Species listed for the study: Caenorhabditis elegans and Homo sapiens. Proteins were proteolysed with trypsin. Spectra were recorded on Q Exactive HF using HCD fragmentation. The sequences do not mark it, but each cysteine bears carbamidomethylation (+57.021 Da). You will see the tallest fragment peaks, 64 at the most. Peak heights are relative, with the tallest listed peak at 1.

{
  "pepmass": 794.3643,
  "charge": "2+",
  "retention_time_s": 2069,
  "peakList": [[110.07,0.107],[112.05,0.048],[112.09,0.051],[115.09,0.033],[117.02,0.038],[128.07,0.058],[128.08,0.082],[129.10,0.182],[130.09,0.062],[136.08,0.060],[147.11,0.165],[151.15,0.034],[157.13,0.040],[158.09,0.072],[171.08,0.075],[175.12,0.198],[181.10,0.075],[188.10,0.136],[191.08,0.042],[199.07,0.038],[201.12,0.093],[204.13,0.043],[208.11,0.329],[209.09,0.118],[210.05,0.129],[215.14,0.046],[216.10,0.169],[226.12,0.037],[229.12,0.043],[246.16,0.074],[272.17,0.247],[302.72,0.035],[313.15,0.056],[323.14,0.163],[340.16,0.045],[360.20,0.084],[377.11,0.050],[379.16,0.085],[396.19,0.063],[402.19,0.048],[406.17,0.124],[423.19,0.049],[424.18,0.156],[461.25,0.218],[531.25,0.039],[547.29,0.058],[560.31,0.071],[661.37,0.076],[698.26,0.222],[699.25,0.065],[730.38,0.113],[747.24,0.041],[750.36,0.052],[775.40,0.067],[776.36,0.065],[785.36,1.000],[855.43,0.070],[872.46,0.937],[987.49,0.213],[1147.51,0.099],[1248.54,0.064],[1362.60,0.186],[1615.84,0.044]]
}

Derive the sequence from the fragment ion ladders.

The precursor ion at m/z 794.3643 carries charge 2+, so its neutral mass is 1586.714 Da.

y series, read from the C-terminus, beginning at water plus a proton (19.018):
y1 175.12: +156.10 = R
y2 246.16: +71.04 = A
y3 360.20: +114.04 = N
y4 461.25: +101.05 = T
y5 560.31: +99.06 = V
y6 661.37: +101.06 = T
y7 775.40: +114.03 = N
y8 872.46: +97.06 = P
y9 987.49: +115.03 = D
y10 1147.51: +160.02 = C(+57.02)
y11 1248.54: +101.03 = T
y12 1362.60: +114.06 = N
Last y -> MH+ (whole peptide): 225.12 = a gap (could be P + Q, in either order)

b series read N-terminus first; origin at a proton (1.007):
b2 226.12: +225.11 = a gap (could be P + Q, in either order)
b3 340.16: +114.04 = N

Combined: [225.11 Da]NTCDPNTVTNAR. These steps give only the mass of each gap.

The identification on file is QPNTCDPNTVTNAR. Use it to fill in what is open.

225.11: QP, 225.111 by calculation
Calculated mass 1586.711 Da; observed 1586.714 Da.

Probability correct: 99%
Fragment matches: 112.09 = immonium R-NH3; 158.09 = y1-NH3; 175.12 = y1; 188.10 = int. NT-CO; 201.12 = int. TV; 208.11 = b2-H2O; 209.09 = b2-NH3; 216.10 = int. NT; 226.12 = b2; 246.16 = y2; 313.15 = int. PNT; 323.14 = b3-NH3; 340.16 = b3; 360.20 = y3; 377.11 = int. TCD; 423.19 = b4-H2O; 424.18 = b4-NH3; 461.25 = y4; 560.31 = y5; 661.37 = y6; 698.26 = b6-H2O; 775.40 = y7; 785.36 = precursor-H2O^2+; 855.43 = y8-NH3; 872.46 = y8; 987.49 = y9; 1147.51 = y10; 1248.54 = y11; 1362.60 = y12